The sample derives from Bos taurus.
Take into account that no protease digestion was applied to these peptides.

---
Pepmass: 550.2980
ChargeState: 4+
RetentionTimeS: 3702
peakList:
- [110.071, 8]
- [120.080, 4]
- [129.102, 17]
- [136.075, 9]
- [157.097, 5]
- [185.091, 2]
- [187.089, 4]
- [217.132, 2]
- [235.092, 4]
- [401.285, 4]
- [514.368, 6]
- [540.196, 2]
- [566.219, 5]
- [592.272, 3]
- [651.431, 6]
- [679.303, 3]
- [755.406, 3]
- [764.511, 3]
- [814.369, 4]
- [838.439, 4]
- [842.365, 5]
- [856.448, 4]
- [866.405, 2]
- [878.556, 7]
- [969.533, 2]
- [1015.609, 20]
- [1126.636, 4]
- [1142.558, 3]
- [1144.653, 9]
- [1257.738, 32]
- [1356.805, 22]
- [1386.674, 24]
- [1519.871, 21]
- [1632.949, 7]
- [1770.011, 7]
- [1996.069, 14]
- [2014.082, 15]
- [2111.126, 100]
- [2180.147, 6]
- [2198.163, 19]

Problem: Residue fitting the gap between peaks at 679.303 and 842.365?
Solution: They sit 163.062 apart, and that matches tyrosine (Y) (residue mass 163.063).

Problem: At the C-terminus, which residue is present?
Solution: The residue is arginine (R).

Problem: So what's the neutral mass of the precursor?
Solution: It is 2197.163 Da, since (m/z − 1.00728) × 4 gives that value.

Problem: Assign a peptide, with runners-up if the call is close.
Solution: SPEDHLYVLEHNLHLLIR
Reliability: confident

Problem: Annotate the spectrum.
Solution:
110.071,immonium H
136.075,immonium Y
157.097,a2
185.091,b2
401.285,y3
514.368,y4
566.219,b5
592.272,internal PEDHL
651.431,y5
679.303,b6
764.511,y6
814.369,a7
842.365,b7
878.556,y7
1015.609,y8
1126.636,y9-H2O
1144.653,y9
1257.738,y10
1356.805,y11
1519.871,y12
1632.949,y13
1770.011,y14
1996.069,y16-H2O
2014.082,y16
2111.126,y17
2198.163,parent